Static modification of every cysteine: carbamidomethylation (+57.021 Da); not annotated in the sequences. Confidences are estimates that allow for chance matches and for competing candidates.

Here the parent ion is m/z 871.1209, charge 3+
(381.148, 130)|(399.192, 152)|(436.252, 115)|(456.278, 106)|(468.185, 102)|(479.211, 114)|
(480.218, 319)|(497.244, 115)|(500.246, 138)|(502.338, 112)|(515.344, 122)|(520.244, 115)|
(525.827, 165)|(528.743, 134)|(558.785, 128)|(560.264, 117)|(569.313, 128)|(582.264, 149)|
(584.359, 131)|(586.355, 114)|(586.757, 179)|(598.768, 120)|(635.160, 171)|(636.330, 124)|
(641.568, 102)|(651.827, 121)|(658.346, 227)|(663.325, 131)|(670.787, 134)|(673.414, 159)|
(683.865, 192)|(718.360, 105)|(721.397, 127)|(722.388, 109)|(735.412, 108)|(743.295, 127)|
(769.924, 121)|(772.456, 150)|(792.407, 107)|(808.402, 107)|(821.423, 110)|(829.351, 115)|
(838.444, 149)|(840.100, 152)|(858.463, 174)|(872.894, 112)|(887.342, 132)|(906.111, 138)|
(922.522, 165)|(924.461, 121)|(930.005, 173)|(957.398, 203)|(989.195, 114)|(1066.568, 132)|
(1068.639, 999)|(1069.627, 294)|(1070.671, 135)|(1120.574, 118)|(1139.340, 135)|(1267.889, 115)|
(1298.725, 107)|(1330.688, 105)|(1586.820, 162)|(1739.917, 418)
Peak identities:
1068.639 y10
584.359 y11^2 +V
1298.725 y12 +M
957.398 b9
525.827 y10-H2O^2
769.924 y15-NH3^2
Likeliest peptide: AQGDPMEEVVGTVMVPGVQNSLLLK (60%)

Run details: Origin (species): Mus musculus. The sample: material: sperm from caudal epididymis; time: 8 weeks old; multiplexed genotypes: Tmem232 knockout and wild type. Enzyme: trypsin. Acquisition was done on timsTOF Pro. The software merged each recognised isotope cluster into one peak at charge 1.